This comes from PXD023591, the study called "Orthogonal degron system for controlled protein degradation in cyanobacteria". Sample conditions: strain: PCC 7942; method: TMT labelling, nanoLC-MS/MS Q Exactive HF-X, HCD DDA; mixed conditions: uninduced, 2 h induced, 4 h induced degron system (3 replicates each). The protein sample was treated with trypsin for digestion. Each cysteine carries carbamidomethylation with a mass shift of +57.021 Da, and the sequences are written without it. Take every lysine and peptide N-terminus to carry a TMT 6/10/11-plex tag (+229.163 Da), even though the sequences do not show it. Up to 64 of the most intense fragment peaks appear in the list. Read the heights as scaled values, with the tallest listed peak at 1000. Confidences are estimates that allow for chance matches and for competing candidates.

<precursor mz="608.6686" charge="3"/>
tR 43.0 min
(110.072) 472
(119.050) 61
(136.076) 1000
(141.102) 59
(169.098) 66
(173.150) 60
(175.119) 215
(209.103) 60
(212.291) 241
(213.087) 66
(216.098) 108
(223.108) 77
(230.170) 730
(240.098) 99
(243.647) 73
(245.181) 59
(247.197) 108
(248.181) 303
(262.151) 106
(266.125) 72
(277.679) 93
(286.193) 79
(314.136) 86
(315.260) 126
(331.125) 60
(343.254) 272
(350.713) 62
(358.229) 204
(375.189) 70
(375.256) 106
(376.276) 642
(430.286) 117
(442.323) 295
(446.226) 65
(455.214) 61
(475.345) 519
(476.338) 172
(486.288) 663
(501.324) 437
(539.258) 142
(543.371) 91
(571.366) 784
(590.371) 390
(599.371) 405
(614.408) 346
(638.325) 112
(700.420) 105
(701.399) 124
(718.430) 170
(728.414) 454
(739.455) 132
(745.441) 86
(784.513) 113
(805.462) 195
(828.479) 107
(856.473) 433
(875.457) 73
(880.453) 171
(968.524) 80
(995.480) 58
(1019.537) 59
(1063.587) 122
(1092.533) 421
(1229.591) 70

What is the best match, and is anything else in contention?
1. QQIEQYSQDVK (secure, 99%)

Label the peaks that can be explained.
imm. Y 136.08; int(SQ) 216.10; whole tag 230.17; int(SQD) 331.13; y4-H2O^2 350.71; b1 358.23; y1 376.28; y2 475.35; b2 486.29; y3 590.37; b3 599.37; y4-H2O 700.42; y4-NH3 701.40; y4 718.43; b4 728.41; y5 805.46; a5 828.48; b5 856.47; y6 968.52; b6 1019.54
Probably co-isolated: LVEPAEAAGHHPDLEVSYNR [z=4] - y1 175.12; b2 442.32; y4 539.26; b3 571.37; y5 638.33; b5 739.46; y7 880.45; y8 995.48; y9 1092.53; y10 1229.59